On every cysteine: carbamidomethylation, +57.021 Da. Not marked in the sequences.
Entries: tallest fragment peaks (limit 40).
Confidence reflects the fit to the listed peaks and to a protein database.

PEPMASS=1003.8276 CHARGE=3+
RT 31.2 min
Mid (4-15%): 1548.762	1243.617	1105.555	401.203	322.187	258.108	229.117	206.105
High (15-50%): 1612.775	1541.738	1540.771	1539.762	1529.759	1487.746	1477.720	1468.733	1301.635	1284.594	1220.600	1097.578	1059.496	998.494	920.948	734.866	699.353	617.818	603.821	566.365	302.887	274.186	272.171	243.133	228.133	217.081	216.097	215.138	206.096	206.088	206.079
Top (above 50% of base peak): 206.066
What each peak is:
b10: 1097.58
b11++: 617.82
b12++: 699.35
b9: 998.49
y10-CH4SO: 1220.60
y13: 1541.74
y10: 1284.59
b13: 1468.73
y14: 1612.78
b17++: 920.95
b13++: 734.87
b19++: 1059.50
y14-CH4SO: 1548.76
Putative peptide: GKQEAHFSLVHYAGTVDYNIM(+15.99)GWLEK [0.90]
PTMs: oxidation on M21
Molecular formula: C137H201N35O40S
Calculated mass: 3008.4491 Da
Precursor mass error: +3.9 ppm
Explained intensity: 33%
Backbone bonds with an ion: 8 of 25
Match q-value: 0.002
Protein match: Myosin-6 (Myh6, Q02566)
Location: 572-597
Protein's organism: Mus musculus

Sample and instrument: Taxon: Mus musculus. Sample details: genotype: wild type; treatment: anti-MCCA antibody pull-down. Enzymatic digestion was performed using trypsin. The fragmentation method was HCD, and the measurements were made on Q Exactive.